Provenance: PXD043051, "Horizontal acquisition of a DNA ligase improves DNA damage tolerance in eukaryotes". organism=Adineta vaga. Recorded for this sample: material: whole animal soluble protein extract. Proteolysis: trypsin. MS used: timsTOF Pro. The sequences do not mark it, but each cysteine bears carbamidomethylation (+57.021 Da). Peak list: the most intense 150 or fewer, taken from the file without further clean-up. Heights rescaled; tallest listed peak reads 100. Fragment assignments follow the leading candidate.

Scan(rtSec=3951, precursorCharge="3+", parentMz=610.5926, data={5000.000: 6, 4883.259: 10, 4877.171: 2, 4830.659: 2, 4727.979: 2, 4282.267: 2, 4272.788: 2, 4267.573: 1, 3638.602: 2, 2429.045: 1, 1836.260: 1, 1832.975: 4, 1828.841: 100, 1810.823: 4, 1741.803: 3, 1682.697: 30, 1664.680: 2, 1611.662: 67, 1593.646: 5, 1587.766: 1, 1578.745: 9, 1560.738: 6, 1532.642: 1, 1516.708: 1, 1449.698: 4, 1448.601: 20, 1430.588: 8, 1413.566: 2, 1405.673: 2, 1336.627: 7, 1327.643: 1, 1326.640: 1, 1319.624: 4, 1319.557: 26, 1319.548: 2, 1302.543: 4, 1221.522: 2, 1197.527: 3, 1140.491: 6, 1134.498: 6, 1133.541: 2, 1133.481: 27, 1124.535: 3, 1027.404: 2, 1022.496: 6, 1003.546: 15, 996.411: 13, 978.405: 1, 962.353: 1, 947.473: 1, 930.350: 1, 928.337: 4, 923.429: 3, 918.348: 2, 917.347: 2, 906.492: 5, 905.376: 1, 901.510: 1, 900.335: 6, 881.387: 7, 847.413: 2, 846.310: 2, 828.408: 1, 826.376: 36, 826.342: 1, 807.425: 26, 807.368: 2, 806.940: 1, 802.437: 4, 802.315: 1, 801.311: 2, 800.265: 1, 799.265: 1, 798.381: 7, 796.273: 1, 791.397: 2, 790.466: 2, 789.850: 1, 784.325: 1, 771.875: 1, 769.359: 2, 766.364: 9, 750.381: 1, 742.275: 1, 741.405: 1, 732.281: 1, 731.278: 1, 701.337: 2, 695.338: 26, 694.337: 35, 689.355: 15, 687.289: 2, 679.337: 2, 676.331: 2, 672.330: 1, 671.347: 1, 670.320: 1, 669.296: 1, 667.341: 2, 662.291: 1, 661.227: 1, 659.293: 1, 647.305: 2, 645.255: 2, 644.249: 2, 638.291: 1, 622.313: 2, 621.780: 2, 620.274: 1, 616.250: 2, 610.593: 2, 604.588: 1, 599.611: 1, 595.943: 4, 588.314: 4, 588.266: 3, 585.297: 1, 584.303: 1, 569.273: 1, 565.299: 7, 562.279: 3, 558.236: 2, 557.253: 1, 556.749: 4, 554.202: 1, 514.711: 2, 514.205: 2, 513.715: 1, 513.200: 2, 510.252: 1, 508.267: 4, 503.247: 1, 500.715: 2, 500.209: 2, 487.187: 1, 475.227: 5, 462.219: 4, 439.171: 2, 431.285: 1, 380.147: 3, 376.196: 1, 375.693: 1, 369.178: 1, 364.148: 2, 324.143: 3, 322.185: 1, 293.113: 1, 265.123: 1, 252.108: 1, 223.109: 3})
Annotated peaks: 322.185 [y(2)] | 508.267 [y(3)] | 622.313 [y(4)] | 679.337 [y(5)] | 766.364 [y(6)] | 881.387 [y(7)] | 996.411 [y(8)] | 1133.481 [y(9)] | 1319.557 [y(10)] | 1448.601 [y(11)] | 1611.662 [y(12)] | 1682.697 [y(13)] | 978.405 [y(8)-H2O] | 558.236 [y(9)-H2O²⁺] | 1302.543 [y(10)-NH3] | 1430.588 [y(11)-H2O] | 1593.646 [y(12)-H2O] | 1664.680 [y(13)-H2O] | 604.588 [parent-H2O³⁺] | 610.593 [parent³⁺] | 364.148 [internal AYE] | 439.171 [internal WHD] | 554.202 [internal WHDD] | 616.250 [internal YEWH]
Candidates, best first: {"FAYEWHDDSGNWFR": "99%"}
Molecular formula: C86H104N22O24 | Precursor mass error: -1.9 ppm | Bonds covered: 12 of 13